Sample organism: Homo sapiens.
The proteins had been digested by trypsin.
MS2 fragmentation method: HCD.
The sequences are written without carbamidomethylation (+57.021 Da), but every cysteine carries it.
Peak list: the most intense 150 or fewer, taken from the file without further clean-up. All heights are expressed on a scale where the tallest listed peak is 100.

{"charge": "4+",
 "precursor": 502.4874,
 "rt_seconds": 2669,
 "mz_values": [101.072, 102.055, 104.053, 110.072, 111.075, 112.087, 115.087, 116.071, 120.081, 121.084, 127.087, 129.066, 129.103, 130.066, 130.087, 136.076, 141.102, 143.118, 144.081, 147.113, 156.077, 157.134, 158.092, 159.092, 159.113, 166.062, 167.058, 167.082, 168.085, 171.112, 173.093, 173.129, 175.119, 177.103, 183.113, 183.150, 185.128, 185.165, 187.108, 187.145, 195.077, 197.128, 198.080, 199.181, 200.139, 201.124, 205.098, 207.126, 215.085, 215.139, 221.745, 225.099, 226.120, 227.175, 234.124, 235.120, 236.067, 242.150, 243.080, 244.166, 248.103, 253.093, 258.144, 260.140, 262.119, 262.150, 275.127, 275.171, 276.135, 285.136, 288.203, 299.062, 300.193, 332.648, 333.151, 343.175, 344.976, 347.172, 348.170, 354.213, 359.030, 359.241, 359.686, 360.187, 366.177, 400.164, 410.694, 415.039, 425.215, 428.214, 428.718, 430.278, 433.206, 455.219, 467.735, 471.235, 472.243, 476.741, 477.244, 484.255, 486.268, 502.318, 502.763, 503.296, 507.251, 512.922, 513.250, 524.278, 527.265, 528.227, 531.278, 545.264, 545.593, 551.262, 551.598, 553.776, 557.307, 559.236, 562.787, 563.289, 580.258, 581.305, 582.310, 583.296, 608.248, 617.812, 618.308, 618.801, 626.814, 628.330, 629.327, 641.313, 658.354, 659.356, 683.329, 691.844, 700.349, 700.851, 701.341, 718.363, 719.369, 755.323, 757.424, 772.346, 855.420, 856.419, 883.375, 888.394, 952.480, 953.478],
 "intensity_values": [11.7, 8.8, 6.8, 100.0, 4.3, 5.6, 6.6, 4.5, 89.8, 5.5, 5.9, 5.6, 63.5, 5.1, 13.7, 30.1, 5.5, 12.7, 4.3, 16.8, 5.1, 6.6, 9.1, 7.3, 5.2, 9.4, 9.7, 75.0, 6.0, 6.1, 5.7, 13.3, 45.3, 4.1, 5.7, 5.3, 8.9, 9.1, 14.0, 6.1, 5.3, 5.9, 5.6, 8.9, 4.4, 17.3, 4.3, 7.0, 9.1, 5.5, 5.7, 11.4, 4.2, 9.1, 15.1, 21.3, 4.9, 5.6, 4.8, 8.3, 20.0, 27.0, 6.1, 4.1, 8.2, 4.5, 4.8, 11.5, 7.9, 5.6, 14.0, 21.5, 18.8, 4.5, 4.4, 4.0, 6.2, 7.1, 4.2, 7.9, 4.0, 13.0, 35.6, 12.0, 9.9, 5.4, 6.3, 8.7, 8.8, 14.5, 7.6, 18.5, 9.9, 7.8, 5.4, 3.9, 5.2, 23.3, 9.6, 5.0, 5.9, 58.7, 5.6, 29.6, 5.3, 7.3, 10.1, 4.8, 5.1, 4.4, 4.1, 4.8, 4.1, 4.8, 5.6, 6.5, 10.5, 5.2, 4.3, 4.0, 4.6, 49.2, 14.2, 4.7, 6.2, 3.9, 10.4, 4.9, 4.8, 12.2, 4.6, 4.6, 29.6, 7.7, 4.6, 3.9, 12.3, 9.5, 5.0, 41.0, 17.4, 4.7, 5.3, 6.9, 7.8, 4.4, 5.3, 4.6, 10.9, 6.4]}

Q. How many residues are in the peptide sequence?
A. It contains 17 residues.

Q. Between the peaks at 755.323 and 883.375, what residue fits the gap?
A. The separation is 128.052, consistent with glutamine (Q) at residue mass 128.059.

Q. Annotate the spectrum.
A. 175.119 is y1 +R, 262.150 is y2 +S, 425.215 is y3 +Y, 524.278 is y4 +V, 581.305 is y5 +G, 718.363 is y6 +H, 359.686 is y6++, 855.420 is y7 +H, 428.214 is y7++, 952.480 is y8 +P, 476.741 is y8++, 527.265 is y9++ +T, 562.787 is y10++ +A, 626.814 is y11++ +Q, 700.349 is y12++ +F, 512.922 is y13+++ +H, 551.262 is y14+++ +D, 243.080 is b2 +(pyro)-QM, 608.248 is b5 +LDH, 755.323 is b6 +F, 883.375 is b7 +Q, 158.092 is y1-NH3, 507.251 is y4-NH3, 701.341 is y6-NH3, 467.735 is y8-H2O++, 553.776 is y10-H2O++, 617.812 is y11-H2O++, 618.308 is y11-NH3++, 215.085 is a2, 580.258 is a5, 347.172 is internal FQA, 366.177 is internal LDH, 400.164 is internal DHF, 101.072 is imm(Q), 104.053 is imm(M), 110.072 is imm(H), 112.087 is imm(R-NH3), 120.081 is imm(F), 136.076 is imm(Y), 111.075 is imm(H) isotope, 121.084 is imm(F) isotope, 360.187 is y6++ isotope, 428.718 is y7++ isotope, 477.244 is y8++ isotope, 551.598 is y14+++ isotope, 563.289 is y10++ isotope, 582.310 is y5 isotope, 700.851 is y12++ isotope, 719.369 is y6 isotope, 856.419 is y7 isotope, 953.478 is y8 isotope

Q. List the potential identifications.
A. (pyro)-QMLDHFQATPHHGVYSR (confidence 0.99)